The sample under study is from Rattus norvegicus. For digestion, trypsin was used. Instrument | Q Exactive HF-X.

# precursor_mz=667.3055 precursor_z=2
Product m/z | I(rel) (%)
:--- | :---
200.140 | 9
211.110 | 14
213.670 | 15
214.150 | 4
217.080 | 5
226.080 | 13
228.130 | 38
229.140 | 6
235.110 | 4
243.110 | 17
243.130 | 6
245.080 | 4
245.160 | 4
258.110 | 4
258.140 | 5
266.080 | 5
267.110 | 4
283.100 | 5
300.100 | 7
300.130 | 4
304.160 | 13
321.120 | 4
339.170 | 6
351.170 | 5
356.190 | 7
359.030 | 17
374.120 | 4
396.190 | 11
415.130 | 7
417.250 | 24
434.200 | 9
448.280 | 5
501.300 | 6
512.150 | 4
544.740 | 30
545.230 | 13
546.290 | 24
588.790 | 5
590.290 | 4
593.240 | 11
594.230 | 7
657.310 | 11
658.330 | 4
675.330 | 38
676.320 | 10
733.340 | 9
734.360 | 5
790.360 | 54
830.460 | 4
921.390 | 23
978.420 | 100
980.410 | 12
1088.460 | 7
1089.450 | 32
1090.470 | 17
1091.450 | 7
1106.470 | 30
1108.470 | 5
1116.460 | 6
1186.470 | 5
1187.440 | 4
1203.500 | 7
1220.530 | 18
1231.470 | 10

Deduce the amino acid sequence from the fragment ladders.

A precursor at m/z 667.3055 with charge 2+ means a neutral mass of 1332.596 Da.

Take water plus a proton (19.018) as the start and read the y series from the C-terminus:
y2 304.160: +285.142 = a gap that fits E + R, or V + W (order open)
y3 417.250: +113.090 = L/I
y4 546.290: +129.040 = E
y5 675.330: +129.040 = E
y6 790.360: +115.030 = D
y7 921.390: +131.030 = M
y8 978.420: +57.030 = G
y9 1106.470: +128.050 = Q
y10 1220.530: +114.060 = N
From the last y ion to the intact peptide (MH+): 113.07 = L/I

The b ladder begins at 1.007 (a proton) and is read from the N-terminus:
b2 228.130: +227.123 = a gap that fits A + R, or L/I + N, or Q + V (order open)
b3 356.190: +128.060 = Q

Together the steps give LNQGMDEEL[285.142], with each open stretch written as its mass. Mass does not tell L from I, so L stands for either.

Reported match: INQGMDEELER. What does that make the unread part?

- ER: calculated 285.144, observed 285.142
Peptide mass: 1332.598 Da (calculated).

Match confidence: near certain
Identified fragments: 978.420 y8, 790.360 y6, 228.130 b2, 675.330 y5, 1089.450 y9-NH3, 544.740 y9-H2O++, 1106.470 y9, 417.250 y3, 546.290 y4, 921.390 y7, 1220.530 y10, 243.110 int. NQ, 211.110 b2-NH3, 304.160 y2, 545.230 y9-NH3++, 657.310 y5-H2O, 396.190 b4-NH3, 200.140 a2, 356.190 b3, 1203.500 y10-NH3, 1088.460 y9-H2O, 339.170 b3-NH3, 374.120 int. DEE, 300.130 int. NQG